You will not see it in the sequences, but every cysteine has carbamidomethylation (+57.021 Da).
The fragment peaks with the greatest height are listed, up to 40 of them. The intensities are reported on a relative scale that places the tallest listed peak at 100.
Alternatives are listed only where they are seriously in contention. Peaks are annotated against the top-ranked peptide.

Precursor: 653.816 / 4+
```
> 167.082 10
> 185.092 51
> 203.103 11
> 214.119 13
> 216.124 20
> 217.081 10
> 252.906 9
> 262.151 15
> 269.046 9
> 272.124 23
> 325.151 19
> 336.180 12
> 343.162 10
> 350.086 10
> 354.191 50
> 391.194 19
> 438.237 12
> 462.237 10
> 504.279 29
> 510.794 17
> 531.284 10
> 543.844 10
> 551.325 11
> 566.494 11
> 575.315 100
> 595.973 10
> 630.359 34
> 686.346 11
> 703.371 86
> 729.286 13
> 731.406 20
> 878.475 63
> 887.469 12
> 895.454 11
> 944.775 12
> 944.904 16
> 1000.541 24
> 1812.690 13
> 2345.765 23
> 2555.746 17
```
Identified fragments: 575.32 y(5), 703.37 y(6), 185.09 b(2)-H2O, 504.28 y(4), 1000.54 y(9), 272.12 b(3)-H2O, 391.19 y(3), 262.15 y(2), 686.35 y(6)-NH3, 203.10 b(2), 217.08 internal TD
Leading candidate: TTSPATDAGHVQETSEPSLQALESR
Probability: 90%
Other contenders: nothing close
Mods: none
Monoisotopic mass: 2611.2362 Da
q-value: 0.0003
Protein match: Aminoacyl tRNA synthase complex-interacting multifunctional protein 2 (Aimp2, Q8R010)
Protein positions: 34-58
Neutral mass: 2611.235 Da

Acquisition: Source species: Mus musculus. Conditions of this sample: material: RNA pull-down eluate from differentiated neuronal cell lysate; extract: desthiobiotinylated RNA affinity purification. Digestion was done with trypsin. Run on Q Exactive HF. Peaks come from MaxQuant's processed lists, in which most multiply charged fragments are given as 1+.